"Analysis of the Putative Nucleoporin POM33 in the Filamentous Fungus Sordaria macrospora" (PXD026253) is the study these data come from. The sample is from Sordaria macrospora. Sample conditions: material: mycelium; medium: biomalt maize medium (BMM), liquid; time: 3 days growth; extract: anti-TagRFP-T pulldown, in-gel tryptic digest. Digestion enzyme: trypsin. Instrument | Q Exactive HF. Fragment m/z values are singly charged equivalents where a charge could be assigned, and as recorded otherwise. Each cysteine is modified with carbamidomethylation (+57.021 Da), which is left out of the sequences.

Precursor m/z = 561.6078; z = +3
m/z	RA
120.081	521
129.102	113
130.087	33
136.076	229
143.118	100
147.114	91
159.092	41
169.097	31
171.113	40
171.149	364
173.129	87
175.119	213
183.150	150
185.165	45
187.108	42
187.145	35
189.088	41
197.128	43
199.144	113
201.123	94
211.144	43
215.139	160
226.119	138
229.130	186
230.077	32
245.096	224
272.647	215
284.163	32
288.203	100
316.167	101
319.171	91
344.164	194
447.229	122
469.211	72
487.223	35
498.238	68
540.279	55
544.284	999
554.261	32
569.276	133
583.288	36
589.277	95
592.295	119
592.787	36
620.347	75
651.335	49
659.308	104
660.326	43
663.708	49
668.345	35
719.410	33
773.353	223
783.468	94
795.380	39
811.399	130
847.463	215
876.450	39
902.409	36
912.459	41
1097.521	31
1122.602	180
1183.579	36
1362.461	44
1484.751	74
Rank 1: ELPM(ox)VPGAVNDPQSGR
Estimated confidence: secure, 99%
Alternatives: none
Modified residues: oxidation on M4 | Elemental formula: C70H115N21O25S | Mass error: -4.6 ppm | Bond coverage: 9 of 15 | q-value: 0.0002 | Source protein: WSC domain-containing protein (SMACR_04850, A0A8S8ZXU5) | Protein's organism: Sordaria macrospora | Observed mass: 1681.802 Da
Peaks accounted for: {"544.284": "y5", "773.353": "y7", "272.647": "y5^2", "175.119": "y1", "344.164": "internal-PM(ox)V", "215.139": "a2", "226.119": "internal-PGA", "569.276": "internal-PM(ox)VPGA", "811.399": "b8", "447.229": "y4", "659.308": "y6", "319.171": "y3", "469.211": "b4-18", "498.238": "internal-PM(ox)VPG", "540.279": "prec-64^3", "487.223": "b4", "1097.521": "y11"}